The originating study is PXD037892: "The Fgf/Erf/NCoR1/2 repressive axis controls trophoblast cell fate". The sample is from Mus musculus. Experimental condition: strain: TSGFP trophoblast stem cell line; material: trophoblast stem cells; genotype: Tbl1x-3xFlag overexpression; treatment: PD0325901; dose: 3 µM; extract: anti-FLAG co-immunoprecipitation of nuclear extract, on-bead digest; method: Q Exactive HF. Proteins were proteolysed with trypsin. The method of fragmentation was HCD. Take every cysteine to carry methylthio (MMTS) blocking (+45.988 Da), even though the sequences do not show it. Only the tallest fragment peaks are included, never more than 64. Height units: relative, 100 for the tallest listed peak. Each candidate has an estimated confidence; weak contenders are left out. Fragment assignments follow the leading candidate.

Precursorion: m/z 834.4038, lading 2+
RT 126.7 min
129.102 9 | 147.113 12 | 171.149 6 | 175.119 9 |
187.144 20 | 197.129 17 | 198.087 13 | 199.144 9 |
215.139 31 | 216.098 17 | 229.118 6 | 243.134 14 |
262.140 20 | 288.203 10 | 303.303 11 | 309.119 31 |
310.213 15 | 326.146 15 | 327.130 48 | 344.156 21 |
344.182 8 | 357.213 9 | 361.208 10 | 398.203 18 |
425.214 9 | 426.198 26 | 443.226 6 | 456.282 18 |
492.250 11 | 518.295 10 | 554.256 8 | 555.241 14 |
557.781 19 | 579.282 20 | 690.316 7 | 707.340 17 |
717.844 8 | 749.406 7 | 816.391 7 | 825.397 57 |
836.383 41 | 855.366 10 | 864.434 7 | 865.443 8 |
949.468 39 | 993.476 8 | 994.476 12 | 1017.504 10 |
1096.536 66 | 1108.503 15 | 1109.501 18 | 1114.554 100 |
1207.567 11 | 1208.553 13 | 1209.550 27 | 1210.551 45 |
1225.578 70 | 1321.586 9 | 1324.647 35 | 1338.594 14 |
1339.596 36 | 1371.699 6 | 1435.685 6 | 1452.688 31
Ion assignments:
| m/z | ion |
|---|---|
| 147.11 | y1 |
| 262.14 | y2 |
| 361.21 | y3 |
| 492.25 | y4 |
| 579.28 | y5 |
| 707.34 | y6 |
| 836.38 | y7 |
| 949.47 | y8 |
| 1096.54 | y9 |
| 1225.58 | y10 |
| 1324.65 | y11 |
| 216.10 | b2 |
| 344.16 | b3 |
| 443.23 | b4 |
| 129.10 | y1-H2O |
| 344.18 | y3-NH3 |
| 690.32 | y6-NH3 |
| 1207.57 | y10-H2O |
| 1208.55 | y10-NH3 |
| 1435.69 | y12-NH3 |
| 198.09 | b2-H2O |
| 326.15 | b3-H2O |
| 327.13 | b3-NH3 |
| 425.21 | b4-H2O |
| 426.20 | b4-NH3 |
| 554.26 | b5-H2O |
| 555.24 | b5-NH3 |
| 825.40 | p-H2O^2 |
| 215.14 | int(LE-CO) |
| 229.12 | int(VE) |
| 243.13 | int(LE) |
First choice: QSQVEFLEQSMVDK (99%)
Precursor mass error: +3.5 ppm
Explained intensity: 54%
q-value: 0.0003
Taxon: Mus musculus
Measured neutral mass: 1666.793 Da
Cleavage: one end was not made by the enzyme